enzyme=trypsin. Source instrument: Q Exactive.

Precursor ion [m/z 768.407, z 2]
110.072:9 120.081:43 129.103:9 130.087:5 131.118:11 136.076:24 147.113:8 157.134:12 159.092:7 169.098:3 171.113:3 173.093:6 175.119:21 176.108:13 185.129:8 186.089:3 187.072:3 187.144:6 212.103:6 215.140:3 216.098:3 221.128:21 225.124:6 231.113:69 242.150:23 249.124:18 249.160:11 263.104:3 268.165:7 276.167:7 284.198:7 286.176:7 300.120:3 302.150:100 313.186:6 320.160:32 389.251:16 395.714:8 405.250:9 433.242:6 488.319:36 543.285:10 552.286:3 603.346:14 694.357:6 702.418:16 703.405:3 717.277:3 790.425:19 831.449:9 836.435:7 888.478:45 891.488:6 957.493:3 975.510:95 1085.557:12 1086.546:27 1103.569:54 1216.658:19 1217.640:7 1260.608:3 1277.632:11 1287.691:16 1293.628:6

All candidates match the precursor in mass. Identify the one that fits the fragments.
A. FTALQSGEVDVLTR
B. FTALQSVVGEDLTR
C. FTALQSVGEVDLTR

FTALQSGEVDVLTR (A). Matched b and y ions: 15 for A, 12 for B and 13 for C.

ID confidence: near certain
Fragment matches: 120.081 Imm-F; 157.134 internal AL-CO; 173.093 internal TA; 175.119 y1; 185.129 internal AL; 187.072 internal GE; 187.144 internal LT-CO; 215.140 internal LT; 216.098 internal QS; 221.128 a2; 231.113 b2-H2O; 242.150 internal LQ; 249.124 b2; 268.165 internal TAL-H2O; 276.167 y2; 286.176 internal TAL; 302.150 b3-H2O; 313.186 internal ALQ; 320.160 b3; 389.251 y3; 405.250 a4; 433.242 b4; 488.319 y4; 552.286 y10^2; 603.346 y5; 702.418 y6; 888.478 y8; 957.493 y9-H2O; 975.510 y9; 1085.557 y10-H2O; 1086.546 y10-NH3; 1103.569 y10; 1216.658 y11; 1287.691 y12